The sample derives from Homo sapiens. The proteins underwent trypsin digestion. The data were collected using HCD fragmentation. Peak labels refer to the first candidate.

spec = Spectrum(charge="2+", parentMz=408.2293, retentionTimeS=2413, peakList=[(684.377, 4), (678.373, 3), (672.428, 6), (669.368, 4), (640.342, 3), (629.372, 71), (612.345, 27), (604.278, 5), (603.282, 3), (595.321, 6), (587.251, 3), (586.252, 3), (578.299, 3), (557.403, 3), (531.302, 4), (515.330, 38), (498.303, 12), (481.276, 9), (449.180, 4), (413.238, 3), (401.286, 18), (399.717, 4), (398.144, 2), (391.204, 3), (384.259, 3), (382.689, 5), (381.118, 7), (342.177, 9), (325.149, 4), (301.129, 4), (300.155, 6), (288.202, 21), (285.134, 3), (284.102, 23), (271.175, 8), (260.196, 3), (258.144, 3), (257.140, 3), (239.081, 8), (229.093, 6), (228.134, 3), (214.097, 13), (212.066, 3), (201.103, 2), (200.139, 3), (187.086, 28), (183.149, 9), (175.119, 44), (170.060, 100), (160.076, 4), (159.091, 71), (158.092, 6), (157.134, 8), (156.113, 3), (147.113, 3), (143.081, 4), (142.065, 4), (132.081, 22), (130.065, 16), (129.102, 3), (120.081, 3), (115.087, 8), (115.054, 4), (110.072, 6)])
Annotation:
  175.119 y1 +R
  288.202 y2 +L
  401.286 y3 +L
  515.330 y4 +N
  629.372 y5 +N
  301.129 b2 +WN
  158.092 y1-NH3
  271.175 y2-NH3
  384.259 y3-NH3
  498.303 y4-NH3
  612.345 y5-NH3
  284.102 b2-NH3
  398.144 b3-NH3
  399.717 p-NH3++
  200.139 NL-CO internal
  228.134 NL internal
  229.093 NN internal
  342.177 NNL internal
  159.091 W immonium
Peptide call: WNNLLR [almost certain]
Mods: none
Molecular formula: C37H58N12O9
Calculated monoisotopic mass: 814.4450 Da
Protein's organism: Homo sapiens